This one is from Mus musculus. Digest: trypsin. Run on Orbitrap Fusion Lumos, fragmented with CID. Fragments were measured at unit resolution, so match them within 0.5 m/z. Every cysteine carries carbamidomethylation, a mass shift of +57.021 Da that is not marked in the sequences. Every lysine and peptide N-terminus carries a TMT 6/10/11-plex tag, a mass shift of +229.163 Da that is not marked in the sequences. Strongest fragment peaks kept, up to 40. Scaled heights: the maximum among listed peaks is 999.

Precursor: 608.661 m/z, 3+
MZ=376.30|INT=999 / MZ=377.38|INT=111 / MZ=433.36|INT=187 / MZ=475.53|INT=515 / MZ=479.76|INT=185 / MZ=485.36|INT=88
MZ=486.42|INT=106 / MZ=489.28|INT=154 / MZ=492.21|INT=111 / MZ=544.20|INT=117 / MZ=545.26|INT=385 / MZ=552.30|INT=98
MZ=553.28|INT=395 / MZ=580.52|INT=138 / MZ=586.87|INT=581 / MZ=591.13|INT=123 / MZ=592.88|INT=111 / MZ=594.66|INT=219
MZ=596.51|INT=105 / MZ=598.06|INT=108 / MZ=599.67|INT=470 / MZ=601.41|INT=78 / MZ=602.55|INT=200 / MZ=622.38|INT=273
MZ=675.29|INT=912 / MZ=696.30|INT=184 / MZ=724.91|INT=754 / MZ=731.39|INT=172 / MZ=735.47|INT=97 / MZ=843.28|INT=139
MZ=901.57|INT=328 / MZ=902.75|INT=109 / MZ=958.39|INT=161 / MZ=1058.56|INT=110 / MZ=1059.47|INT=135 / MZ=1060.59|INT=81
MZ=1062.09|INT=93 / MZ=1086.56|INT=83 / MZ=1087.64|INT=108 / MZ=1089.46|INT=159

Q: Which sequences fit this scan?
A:
#1 DIQEGADMLM(ox)VK | very strong

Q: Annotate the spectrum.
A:
mz,ion
376.30,y1
675.29,b10(2+)
724.91,b11(2+)
545.26,b8(2+)
622.38,y3
479.76,b7(2+)
731.39,y11-H2O(2+)
958.39,b7
1089.46,b8
843.28,b6
377.38,y1+i
592.88,b9-H2O(2+)
735.47,y4

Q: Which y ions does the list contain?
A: y1, y3 and y4.